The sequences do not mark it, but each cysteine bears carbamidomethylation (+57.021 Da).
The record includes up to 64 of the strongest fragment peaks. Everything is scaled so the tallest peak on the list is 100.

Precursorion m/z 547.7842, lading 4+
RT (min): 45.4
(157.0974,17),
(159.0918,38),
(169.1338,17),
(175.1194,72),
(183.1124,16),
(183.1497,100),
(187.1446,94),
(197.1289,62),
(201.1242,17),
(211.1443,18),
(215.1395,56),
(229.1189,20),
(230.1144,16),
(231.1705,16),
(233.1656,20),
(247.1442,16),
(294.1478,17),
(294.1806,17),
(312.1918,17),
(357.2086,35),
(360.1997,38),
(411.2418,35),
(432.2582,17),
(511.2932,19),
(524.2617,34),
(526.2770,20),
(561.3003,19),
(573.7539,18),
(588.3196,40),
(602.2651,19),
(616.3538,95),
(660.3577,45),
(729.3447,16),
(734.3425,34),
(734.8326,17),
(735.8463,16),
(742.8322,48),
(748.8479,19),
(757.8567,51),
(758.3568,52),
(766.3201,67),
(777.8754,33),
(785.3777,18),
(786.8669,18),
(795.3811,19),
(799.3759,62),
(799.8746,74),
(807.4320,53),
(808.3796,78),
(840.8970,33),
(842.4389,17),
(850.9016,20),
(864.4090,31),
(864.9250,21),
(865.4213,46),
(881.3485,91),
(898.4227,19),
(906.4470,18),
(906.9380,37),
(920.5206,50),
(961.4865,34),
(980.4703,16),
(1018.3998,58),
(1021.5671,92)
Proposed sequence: TMDRFDDHKGPTITLTQIV (almost certain)
PTMs: none
Formula: C95H154N26O31S
Error: +3.8 ppm
Intensity explained: 31%
Bonds covered: 9 of 18
Protein match: V-type proton ATPase subunit S1 (Atp6ap1, Q9R1Q9)
Location: 445-463
Order taken from the database: T1-D6, P11-I13, T16-Q17, I18-V19
Annotation: 231.1705: y(2), 294.1806: internal PTI-H2O, 312.1918: internal PTI, 573.7539: b(9)++, 602.2651: b(10)++, 748.8479: b(13)-H2O++, 757.8567: b(13)++, 758.3568: b(13)++ 13C, 766.3201: b(6), 799.3759: b(14)-H2O++, 799.8746: b(14)-NH3++, 808.3796: b(14)++, 864.9250: b(15)++, 881.3485: b(7), 906.4470: b(16)-H2O++, 906.9380: b(16)-NH3++, 1018.3998: b(8)

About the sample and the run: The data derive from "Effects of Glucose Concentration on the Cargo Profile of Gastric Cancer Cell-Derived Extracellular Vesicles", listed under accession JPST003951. Source species: Mus musculus. Sample conditions: strain: GAN-KP gastric cancer cells; material: extracellular vesicles from conditioned medium. The digesting enzyme was trypsin. Which instrument? Q Exactive.